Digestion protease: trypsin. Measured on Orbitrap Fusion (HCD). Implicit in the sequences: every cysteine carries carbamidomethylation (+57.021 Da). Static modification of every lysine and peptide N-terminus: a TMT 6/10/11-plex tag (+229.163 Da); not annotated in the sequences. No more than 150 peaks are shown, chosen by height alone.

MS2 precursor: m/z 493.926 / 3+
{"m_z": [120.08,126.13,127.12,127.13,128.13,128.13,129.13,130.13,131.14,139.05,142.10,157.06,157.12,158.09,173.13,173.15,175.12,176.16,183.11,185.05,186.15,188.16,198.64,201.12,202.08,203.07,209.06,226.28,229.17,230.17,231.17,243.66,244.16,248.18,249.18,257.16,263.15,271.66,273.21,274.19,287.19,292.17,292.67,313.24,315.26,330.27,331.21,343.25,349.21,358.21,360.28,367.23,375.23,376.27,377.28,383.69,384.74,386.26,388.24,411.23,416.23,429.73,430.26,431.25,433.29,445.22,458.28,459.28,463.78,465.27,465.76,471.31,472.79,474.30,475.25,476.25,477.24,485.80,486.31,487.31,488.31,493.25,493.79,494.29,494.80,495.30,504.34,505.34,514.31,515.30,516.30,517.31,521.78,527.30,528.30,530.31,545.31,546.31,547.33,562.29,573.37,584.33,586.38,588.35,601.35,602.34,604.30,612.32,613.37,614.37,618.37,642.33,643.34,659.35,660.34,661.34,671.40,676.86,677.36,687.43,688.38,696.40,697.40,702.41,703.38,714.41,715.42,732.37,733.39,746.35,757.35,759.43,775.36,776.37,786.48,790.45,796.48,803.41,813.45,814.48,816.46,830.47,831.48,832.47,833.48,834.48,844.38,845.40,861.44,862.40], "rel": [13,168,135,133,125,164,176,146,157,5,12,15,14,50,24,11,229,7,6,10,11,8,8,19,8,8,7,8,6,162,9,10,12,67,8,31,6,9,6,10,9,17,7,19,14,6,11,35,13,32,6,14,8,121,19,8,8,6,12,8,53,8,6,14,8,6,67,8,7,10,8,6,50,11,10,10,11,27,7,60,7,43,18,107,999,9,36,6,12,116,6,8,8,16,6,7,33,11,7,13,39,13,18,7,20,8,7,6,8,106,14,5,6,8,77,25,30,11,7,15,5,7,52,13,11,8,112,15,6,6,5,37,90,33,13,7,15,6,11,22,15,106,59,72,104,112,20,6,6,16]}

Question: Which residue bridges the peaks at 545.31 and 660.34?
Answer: The peaks are 115.03 apart, matching aspartate (D) with residue mass 115.03.

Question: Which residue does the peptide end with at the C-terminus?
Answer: Residue: lysine (K).

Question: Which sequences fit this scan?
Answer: LDSDDSNQK (0.99)

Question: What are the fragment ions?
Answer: reporter ion = 126.13; reporter ion = 127.12; reporter ion = 127.13; reporter ion = 128.13; reporter ion = 128.13; reporter ion = 129.13; reporter ion = 130.13; reporter ion = 131.14; whole tag = 230.17; whole tag isotope = 231.17; y2-NH3^2 = 244.16; a1 = 315.26; b1 = 343.25; y1 = 376.27; y1 isotope = 377.28; b2 = 458.28; y2-NH3 = 487.31; y2-NH3 isotope = 488.31; y2 = 504.34; y2 isotope = 505.34; a3 = 517.31; b3-H2O = 527.30; b3-H2O isotope = 528.30; b3 = 545.31; b3 isotope = 546.31; y3-NH3 = 601.35; y3 = 618.37; b4-H2O = 642.33; b4 = 660.34; b4 isotope = 661.34; y4-NH3 = 688.38; b5-H2O = 757.35; b5 = 775.36; b5 isotope = 776.37; y5-NH3 = 803.41; b6-H2O = 844.38; b6 = 862.40

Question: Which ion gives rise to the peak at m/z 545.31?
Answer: It is b3 at m/z 545.31: the first 3 residues (LDS), charge 1+.

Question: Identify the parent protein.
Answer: Ubiquitin-associated protein 1 (UBAP1, Q9NZ09), residues 271 to 279.

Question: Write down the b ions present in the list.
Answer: b1, b2, b3, b4, b5 and b6.

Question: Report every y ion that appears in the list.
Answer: y1, y2 and y3.